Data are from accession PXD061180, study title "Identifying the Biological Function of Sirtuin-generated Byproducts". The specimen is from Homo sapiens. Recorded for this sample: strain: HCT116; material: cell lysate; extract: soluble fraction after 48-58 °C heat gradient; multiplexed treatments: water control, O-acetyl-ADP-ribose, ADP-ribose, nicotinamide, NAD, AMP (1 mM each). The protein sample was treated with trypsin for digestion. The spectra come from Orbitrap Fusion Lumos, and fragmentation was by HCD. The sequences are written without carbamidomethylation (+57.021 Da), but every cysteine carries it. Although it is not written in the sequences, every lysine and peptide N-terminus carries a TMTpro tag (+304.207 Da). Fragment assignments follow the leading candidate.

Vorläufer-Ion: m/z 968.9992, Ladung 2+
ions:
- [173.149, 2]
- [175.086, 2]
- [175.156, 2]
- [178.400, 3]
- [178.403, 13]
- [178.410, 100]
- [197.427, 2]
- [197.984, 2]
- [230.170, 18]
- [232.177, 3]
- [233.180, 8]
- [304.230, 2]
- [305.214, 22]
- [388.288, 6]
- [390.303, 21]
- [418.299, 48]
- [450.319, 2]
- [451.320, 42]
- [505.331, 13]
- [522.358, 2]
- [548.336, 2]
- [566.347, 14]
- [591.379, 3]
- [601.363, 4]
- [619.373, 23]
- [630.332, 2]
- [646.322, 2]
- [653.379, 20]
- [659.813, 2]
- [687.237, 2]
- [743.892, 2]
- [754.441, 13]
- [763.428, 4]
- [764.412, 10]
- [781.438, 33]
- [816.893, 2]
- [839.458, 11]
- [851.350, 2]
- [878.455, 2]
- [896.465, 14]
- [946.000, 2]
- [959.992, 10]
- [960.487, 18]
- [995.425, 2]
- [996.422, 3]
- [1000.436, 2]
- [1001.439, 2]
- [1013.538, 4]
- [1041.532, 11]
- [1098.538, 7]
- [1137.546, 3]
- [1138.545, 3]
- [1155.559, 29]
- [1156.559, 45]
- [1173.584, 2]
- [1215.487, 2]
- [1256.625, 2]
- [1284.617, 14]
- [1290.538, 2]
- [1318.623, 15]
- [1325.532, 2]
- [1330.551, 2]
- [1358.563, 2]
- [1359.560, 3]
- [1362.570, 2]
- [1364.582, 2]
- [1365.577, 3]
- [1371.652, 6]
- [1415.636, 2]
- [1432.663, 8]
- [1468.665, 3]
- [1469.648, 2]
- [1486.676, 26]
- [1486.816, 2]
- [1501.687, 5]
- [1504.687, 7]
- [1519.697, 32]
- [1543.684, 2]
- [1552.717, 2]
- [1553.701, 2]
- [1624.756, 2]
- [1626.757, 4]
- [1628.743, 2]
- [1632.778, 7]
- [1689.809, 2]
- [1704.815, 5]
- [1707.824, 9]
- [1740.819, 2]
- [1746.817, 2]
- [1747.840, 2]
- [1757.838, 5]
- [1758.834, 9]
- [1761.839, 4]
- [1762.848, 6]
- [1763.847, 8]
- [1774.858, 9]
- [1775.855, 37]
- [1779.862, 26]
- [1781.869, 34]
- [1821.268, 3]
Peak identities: tag ion = 305.214 | a1 = 390.303 | b1 = 418.299 | y1 = 451.320 | b2 = 505.331 | y2-18 = 548.336 | y2 = 566.347 | a3 = 591.379 | b3-18 = 601.363 | b3 = 619.373 | y3 = 653.379 | y8^2+ = 659.813 | y4-18 = 763.428 | y4 = 781.438 | b5 = 839.458 | y5-18 = 878.455 | y5 = 896.465 | prec-18^2+ = 959.992 | prec-17^2+ = 960.487 | a6 = 1013.538 | b6 = 1041.532 | y6 = 1098.538 | y7-18 = 1137.546 | b7-18 = 1138.545 | y7 = 1155.559 | b7 = 1156.559 | a8 = 1256.625 | b8 = 1284.617 | y8 = 1318.623 | b9 = 1371.652 | y9-17 = 1415.636 | y9 = 1432.663 | b10-18 = 1468.665 | b10-17 = 1469.648 | b10 = 1486.676 | y10-18 = 1501.687 | y10 = 1519.697
Interpretation: ISNYGW[Oxidation]DQSDK, fairly confident
Matched intensity: 55%
Backbone bonds with an ion: 10 of 10
From protein: Calcyclin-binding protein (CACYBP, Q9HB71)
Position in protein: 75-85
Precursor neutral mass: 1935.984 Da